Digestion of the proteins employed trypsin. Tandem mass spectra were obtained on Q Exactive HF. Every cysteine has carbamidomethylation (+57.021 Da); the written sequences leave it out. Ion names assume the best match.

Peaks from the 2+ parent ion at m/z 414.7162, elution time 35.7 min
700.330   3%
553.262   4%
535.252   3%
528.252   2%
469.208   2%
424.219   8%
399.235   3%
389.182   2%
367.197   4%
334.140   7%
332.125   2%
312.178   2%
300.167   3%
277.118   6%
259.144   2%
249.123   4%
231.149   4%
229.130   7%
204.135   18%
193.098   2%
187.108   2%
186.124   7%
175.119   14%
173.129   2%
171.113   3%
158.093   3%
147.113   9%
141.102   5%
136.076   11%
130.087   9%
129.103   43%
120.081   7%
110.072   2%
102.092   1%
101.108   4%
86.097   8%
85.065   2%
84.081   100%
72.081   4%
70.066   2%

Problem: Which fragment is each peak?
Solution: imm K-NH3 = 84.081; a1 = 101.108; imm F = 120.081; y1-H2O = 129.103; y1-NH3 = 130.087; imm Y = 136.076; y1 = 147.113; y2-H2O = 186.124; y2-NH3 = 187.108; y2 = 204.135; b2-NH3 = 259.144; int(FEG) = 334.140; y3 = 367.197; y4 = 424.219; y5-H2O = 535.252; y5 = 553.262; y6 = 700.330

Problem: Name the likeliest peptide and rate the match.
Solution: KFEGYGK
Conf.: 0.99

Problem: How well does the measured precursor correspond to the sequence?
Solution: Error in ppm: +0.1 (calculated m/z 414.7162).